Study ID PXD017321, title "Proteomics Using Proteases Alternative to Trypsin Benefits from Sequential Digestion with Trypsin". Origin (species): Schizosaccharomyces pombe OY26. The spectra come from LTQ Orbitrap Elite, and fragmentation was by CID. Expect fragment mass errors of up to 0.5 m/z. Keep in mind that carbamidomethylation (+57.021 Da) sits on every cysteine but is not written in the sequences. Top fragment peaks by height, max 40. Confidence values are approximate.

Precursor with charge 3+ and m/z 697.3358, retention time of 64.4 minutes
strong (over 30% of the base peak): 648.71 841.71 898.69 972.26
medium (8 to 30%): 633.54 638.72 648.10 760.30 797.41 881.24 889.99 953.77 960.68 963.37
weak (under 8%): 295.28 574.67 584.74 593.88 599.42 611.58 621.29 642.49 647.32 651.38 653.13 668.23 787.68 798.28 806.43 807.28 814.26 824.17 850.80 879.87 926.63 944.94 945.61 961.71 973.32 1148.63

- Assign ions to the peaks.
  y10(2+) at 647.32, b16(3+) at 648.71, b13(2+) at 760.30, b7 or y6-NH3 at 797.41, y6 at 814.26, b14(2+) at 841.71, b15(2+) at 898.69, y15(2+) at 953.77, b8 at 960.68, b8 13C at 961.71, b16-H2O(2+) or b16-NH3(2+) at 963.37, b16(2+) at 972.26, b10 at 1148.63

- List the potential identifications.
  AIQNRVDYSTKQNYNFE, confident

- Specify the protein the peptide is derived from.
  Probable alpha-1,2-galactosyltransferase gmh2 (gmh2, Q09681), residues 123 to 139.